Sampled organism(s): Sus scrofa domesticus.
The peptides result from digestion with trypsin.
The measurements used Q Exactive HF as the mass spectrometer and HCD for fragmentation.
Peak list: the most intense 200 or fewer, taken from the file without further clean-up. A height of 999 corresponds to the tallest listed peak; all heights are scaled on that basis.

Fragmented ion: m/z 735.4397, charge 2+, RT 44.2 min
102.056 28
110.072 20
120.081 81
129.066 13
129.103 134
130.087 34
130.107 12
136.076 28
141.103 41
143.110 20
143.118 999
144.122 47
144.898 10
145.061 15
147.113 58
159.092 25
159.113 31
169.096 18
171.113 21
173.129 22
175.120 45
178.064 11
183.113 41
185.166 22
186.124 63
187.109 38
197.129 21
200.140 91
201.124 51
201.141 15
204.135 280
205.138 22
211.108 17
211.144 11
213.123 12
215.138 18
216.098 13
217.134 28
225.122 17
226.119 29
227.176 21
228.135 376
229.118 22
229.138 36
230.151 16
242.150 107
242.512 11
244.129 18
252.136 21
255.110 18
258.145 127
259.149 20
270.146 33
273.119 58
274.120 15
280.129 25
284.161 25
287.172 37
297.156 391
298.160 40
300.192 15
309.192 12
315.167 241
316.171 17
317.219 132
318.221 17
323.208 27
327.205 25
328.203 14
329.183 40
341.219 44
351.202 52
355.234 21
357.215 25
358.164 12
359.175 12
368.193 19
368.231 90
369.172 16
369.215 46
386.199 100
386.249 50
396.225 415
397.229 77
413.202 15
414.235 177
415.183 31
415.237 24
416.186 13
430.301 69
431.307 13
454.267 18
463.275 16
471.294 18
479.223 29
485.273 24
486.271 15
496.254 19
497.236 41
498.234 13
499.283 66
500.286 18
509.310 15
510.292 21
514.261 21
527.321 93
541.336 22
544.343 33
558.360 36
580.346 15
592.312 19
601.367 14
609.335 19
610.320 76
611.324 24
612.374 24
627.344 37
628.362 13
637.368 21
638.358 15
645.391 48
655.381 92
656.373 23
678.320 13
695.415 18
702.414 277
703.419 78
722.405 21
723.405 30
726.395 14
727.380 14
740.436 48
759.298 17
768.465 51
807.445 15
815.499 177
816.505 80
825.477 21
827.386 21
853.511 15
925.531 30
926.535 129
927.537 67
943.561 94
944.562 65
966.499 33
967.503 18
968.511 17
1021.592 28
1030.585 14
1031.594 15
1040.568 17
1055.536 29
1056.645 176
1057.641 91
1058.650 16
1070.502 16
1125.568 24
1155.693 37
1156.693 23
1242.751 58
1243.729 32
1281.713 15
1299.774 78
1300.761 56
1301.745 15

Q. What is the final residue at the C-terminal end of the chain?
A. Lysine, symbol K.

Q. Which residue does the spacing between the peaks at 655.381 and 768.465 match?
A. For a gap of 113.084, the match is leucine or isoleucine (L/I), with residue mass 113.084.

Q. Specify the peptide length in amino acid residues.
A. 14 residues long.

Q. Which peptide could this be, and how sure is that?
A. [Carbamidomethyl]-IGSVLQLGSQLIGK
P(correct): 0.90

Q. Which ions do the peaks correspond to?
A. 147.113 (y1 +K); 204.135 (y2 +G); 317.219 (y3 +I); 430.301 (y4 +L); 558.360 (y5 +Q); 645.391 (y6 +S); 702.414 (y7 +G); 815.499 (y8 +L); 943.561 (y9 +Q); 1056.645 (y10 +L); 1242.751 (y12 +SV); 1299.774 (y13 +G); 171.113 (b1 +[Carbamidomethyl]-I); 228.135 (b2 +G); 315.167 (b3 +S); 414.235 (b4 +V); 527.321 (b5 +L); 655.381 (b6 +Q); 768.465 (b7 +L); 825.477 (b8 +G); 1040.568 (b10 +SQ); 129.103 (y1-H2O); 130.087 (y1-NH3); 186.124 (y2-H2O); 187.109 (y2-NH3); 300.192 (y3-NH3); 541.336 (y5-NH3); 628.362 (y6-NH3); 926.535 (y9-NH3); 463.275 (y9-H2O++); 297.156 (b3-H2O); 396.225 (b4-H2O); 509.310 (b5-H2O); 637.368 (b6-H2O); 638.358 (b6-NH3); 143.118 (a1); 200.140 (a2); 287.172 (a3); 145.061 (int. GS); 216.098 (int. SQ); 226.119 (int. GSV-H2O); 227.176 (int. LI); 242.150 (int. LQ); 244.129 (int. GSV); 255.110 (int. GSQ-H2O); 258.145 (int. LGS); 273.119 (int. GSQ); 329.183 (int. SQL); 341.219 (int. VLQ); 355.234 (int. LQL); 357.215 (int. GSVL); 130.107 (y1-H2O M+1); 144.122 (a1 M+1); 201.141 (a2 M+1); 205.138 (y2 M+1); 229.138 (b2 M+1); 259.149 (int. LGS M+1); 274.120 (int. GSQ M+1); 298.160 (b3-H2O M+1); 316.171 (b3 M+1); 318.221 (y3 M+1); 397.229 (b4-H2O M+1); 415.237 (b4 M+1); 431.307 (y4 M+1); 703.419 (y7 M+1); 816.505 (y8 M+1); 927.537 (y9-NH3 M+1); 944.562 (y9 M+1); 1057.641 (y10 M+1); 1058.650 (y10 M+2)